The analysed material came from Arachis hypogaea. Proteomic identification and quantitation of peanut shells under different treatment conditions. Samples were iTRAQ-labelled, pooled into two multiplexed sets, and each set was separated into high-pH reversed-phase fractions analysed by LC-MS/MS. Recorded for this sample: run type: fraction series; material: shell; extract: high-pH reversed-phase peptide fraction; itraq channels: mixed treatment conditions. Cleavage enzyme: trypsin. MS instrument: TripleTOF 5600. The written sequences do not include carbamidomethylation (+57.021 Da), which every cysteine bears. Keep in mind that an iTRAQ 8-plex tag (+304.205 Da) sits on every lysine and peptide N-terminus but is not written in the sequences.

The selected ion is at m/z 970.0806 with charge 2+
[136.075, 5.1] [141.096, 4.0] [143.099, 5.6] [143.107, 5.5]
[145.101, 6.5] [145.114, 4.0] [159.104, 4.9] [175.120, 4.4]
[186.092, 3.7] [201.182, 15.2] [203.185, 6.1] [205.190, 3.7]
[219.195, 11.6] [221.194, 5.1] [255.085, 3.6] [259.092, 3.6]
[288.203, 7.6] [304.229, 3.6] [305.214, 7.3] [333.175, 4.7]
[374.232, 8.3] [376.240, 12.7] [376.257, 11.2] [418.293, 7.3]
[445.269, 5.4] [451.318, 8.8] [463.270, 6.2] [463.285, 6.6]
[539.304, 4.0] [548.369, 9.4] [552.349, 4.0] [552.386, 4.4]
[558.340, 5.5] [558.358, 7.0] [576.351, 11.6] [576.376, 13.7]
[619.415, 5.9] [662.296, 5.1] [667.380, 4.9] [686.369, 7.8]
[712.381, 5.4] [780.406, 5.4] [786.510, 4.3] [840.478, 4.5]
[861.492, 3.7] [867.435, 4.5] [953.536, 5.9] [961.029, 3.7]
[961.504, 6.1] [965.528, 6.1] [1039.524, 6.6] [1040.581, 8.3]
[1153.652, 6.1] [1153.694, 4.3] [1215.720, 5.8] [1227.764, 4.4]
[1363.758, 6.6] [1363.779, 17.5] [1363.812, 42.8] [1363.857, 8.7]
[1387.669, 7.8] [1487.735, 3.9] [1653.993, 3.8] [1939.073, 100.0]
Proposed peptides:
  ASLPIISLQPAVAGAAR - firm
Modifications: only the fixed ones | Precursor mass error: -5.3 ppm | Intensity explained: 26%
Marked peaks:
m/z 1363.812: y14
m/z 576.376: b3
m/z 376.257: b1
m/z 548.369: a3
m/z 1040.581: y11
m/z 305.214: intact tag
m/z 558.358: b3-H2O
m/z 463.285: b2
m/z 1153.652: y12
m/z 953.536: y10
m/z 445.269: b2-H2O
m/z 840.478: y9
m/z 1227.764: b9
m/z 175.120: y1
m/z 786.510: b5